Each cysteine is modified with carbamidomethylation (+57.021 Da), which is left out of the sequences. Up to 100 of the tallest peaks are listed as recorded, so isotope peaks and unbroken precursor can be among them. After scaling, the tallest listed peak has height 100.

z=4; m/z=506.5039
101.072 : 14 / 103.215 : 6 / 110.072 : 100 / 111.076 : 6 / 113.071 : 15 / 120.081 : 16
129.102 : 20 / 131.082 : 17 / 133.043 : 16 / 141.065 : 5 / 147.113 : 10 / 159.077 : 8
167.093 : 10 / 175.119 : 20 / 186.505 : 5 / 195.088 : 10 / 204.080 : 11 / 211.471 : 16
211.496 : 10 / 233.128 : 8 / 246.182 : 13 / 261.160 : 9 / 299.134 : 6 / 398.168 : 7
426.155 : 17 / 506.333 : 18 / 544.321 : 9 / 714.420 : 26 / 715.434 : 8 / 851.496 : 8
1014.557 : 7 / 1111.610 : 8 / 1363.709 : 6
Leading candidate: CAGHVSAASAPYHGIINAAR
How sure: 90%
Modified residues: only the fixed ones
Chemical formula: C86H135N29O26S
Mass error: +0.6 ppm
Intensity explained: 60%
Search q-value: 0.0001
Protein match: Universal stress protein (H16_A1211, Q0KCB9)
Neutral mass: 2021.986 Da
Order not fixed by the main ion series: C1-H4, V5-A10, G14-I15, I16-A19
Peak assignments:
175.12 → y1
544.32 → y5
714.42 → y7
851.50 → y8
1014.56 → y9
1111.61 → y10
426.16 → b4
133.04 → a1
204.08 → a2
131.08 → internal SA-28
141.07 → internal SA-18
159.08 → internal SA
167.09 → internal GH-28
195.09 → internal GH
110.07 → imm. H
111.08 → imm. H M+1

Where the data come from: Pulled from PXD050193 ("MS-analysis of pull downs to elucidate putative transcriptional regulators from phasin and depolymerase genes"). The sample was taken from Cupriavidus necator H16. Experimental condition: strain: Re2058/pCB113 (derived from H16); material: promoter pull-down eluate from crude protein extract; medium: mineral salts medium with canola oil and urea; treatment: promoter DNA pull-down. Peptides were produced with trypsin as the protease. Note that the instrument was Q Exactive HF. Fragment peaks have been charge-reduced to 1+ wherever their charge could be determined.